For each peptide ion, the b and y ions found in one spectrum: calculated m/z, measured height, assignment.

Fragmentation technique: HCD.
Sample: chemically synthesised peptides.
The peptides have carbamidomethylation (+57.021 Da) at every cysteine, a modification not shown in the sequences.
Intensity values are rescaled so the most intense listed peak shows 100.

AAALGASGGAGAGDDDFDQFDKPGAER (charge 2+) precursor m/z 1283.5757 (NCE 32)
(529.273, 100%) = y5
(657.368, 73%) = y6
(1047.522, 33%) = y9
(214.119, 23%) = b3
(1120.478, 17%) = y23²⁺
(1309.617, 17%) = y11
(772.395, 14%) = y7
(1056.449, 14%) = y21²⁺
(1839.778, 14%) = y17
(1212.539, 13%) = y25²⁺
(1711.719, 13%) = y15
(175.119, 12%) = y1
(919.463, 12%) = y8
(1424.644, 12%) = y12
(1539.671, 12%) = y13
(1012.933, 11%) = y20²⁺
(1177.020, 11%) = y24²⁺
(384.224, 10%) = b5
(455.261, 10%) = b6
(1091.967, 8%) = y22²⁺
(1162.549, 8%) = y10
(432.220, 7%) = y4
(143.081, 6%) = b2
(727.373, 6%) = b10
(920.393, 6%) = y17²⁺
(984.422, 6%) = y19²⁺
(304.162, 5%) = y2
(656.336, 5%) = b9
(784.395, 5%) = b11
(855.432, 5%) = b12
(1782.757, 5%) = y16
(1910.815, 4%) = y18
(327.203, 3%) = b4
(542.293, 3%) = b7
(955.911, 3%) = y18²⁺
(1027.480, 3%) = b14
(1142.507, 3%) = b15
(1519.630, 3%) = b18
(1654.698, 3%) = y14
(375.199, 2%) = y3
(770.339, 2%) = y13²⁺
(856.363, 2%) = y15²⁺
(1248.057, 2%) = y26²⁺
(1257.534, 2%) = b16
(1909.783, 2%) = b21
(1967.837, 2%) = y19
(912.453, 1%) = b13
(1404.603, 1%) = b17
(1647.688, 1%) = b19
(1794.757, 1%) = b20

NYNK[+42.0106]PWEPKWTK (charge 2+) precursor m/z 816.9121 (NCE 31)
(1071.562, 100%) = y8
(659.388, 72%) = y5
(562.262, 40%) = b4
(278.114, 38%) = b2
(392.156, 23%) = b3
(434.240, 15%) = y3
(1241.668, 10%) = y9
(147.113, 7%) = y1
(248.160, 6%) = y2
(1355.711, 6%) = y10
(788.430, 5%) = y6
(536.285, 4%) = y8²⁺
(678.359, 4%) = y10²⁺
(974.509, 4%) = y7

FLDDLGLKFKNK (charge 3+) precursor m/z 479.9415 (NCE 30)
(589.334, 100%) = b10²⁺
(645.874, 49%) = y11²⁺
(834.520, 29%) = y7
(474.305, 26%) = y8²⁺
(531.819, 17%) = y9²⁺
(664.414, 14%) = y5
(147.113, 11%) = y1
(261.156, 11%) = y2
(777.498, 8%) = y6
(417.763, 7%) = y7²⁺
(947.604, 4%) = y8
(1062.631, 3%) = y9
(389.251, 2%) = y3
(491.214, 2%) = b4
(376.187, 1%) = b3
(1177.658, 1%) = y10

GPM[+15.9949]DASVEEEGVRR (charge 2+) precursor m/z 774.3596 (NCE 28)
(566.291, 100%) = y10²⁺
(175.119, 15%) = y1
(487.310, 11%) = y4
(623.805, 9%) = y11²⁺
(745.395, 9%) = y6
(616.353, 8%) = y5
(417.144, 4%) = b4
(488.181, 4%) = b5
(1373.600, 4%) = b13
(697.322, 3%) = y12²⁺
(1060.538, 3%) = y9
(155.081, 2%) = b2
(302.117, 2%) = b3
(331.220, 2%) = y2
(530.773, 2%) = y9²⁺
(874.438, 2%) = y7
(932.367, 2%) = b9
(973.506, 2%) = y8
(1131.575, 2%) = y10
(575.213, 1%) = b6